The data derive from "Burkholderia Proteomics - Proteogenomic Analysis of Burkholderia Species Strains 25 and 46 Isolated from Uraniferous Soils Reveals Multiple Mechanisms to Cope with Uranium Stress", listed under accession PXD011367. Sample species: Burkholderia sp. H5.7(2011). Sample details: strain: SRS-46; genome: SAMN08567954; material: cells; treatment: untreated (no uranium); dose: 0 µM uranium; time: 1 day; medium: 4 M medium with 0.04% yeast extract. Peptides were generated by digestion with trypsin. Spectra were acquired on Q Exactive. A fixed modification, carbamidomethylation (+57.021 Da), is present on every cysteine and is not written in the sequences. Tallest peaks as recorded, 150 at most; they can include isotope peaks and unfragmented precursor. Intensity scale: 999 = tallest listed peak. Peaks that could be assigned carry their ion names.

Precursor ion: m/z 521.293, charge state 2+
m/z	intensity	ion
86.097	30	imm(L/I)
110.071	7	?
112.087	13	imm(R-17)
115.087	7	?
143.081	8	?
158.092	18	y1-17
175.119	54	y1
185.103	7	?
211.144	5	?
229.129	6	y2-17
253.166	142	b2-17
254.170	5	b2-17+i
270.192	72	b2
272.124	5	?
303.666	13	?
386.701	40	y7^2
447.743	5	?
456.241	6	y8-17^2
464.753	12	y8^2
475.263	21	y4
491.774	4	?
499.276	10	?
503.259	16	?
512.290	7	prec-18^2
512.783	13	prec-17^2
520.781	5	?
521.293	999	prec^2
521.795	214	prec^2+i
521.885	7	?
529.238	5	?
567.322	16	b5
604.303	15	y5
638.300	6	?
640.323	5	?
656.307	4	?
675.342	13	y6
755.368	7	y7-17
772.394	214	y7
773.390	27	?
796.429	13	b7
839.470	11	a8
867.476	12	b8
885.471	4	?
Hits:
  LRPAETQAR (prob. 99%)
Elemental formula: C43H76N16O14 | Theoretical neutral mass: 1040.5727 Da | Explained intensity: 93% | Bond coverage: 7 of 8 | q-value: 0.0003 | Observed mass: 1040.571 Da | Order not fixed by the main ion series: T6-Q7